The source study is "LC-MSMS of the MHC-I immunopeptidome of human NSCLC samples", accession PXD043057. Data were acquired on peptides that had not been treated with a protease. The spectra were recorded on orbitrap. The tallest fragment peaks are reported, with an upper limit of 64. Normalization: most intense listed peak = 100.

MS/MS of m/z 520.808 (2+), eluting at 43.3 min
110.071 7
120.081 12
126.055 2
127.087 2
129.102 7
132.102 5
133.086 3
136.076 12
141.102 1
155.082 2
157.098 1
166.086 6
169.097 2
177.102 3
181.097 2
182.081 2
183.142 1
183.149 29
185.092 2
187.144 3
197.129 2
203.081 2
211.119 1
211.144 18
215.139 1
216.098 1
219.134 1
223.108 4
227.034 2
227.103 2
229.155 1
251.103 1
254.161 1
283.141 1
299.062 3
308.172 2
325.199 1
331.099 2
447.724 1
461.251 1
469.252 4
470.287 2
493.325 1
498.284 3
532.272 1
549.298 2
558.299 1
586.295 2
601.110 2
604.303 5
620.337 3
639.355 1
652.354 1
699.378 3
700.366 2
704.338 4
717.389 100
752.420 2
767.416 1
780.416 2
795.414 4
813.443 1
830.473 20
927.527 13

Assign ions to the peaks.
132.102: y1+ | 141.102: int. PA-CO | 169.097: int. PA | 183.149: a2+ | 211.144: b2+ | 219.134: y2+ | 325.199: int. PAR | 532.272: y5-NH3+ | 549.298: y5+ | 586.295: int. PARSSS | 620.337: y6+ | 699.378: y7-H2O+ | 700.366: y7-NH3+ | 717.389: y7+ | 813.443: y8-NH3+ | 830.473: y8+ | 927.527: y9+

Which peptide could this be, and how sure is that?
#1 LPLPARSSSL	0.99

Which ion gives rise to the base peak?
The peak at m/z 717.389 is y7+: the last 7 residues (PARSSSL), charge 1+.

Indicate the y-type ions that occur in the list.
y1, y2, y5, y6, y7, y8 and y9.

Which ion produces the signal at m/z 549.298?
The m/z 549.298 peak is y5+, meaning the last 5 residues (RSSSL), charge 1+.

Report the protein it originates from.
Sorbin and SH3 domain-containing protein 1 (SORBS1, Q9BX66), residues 498 to 507.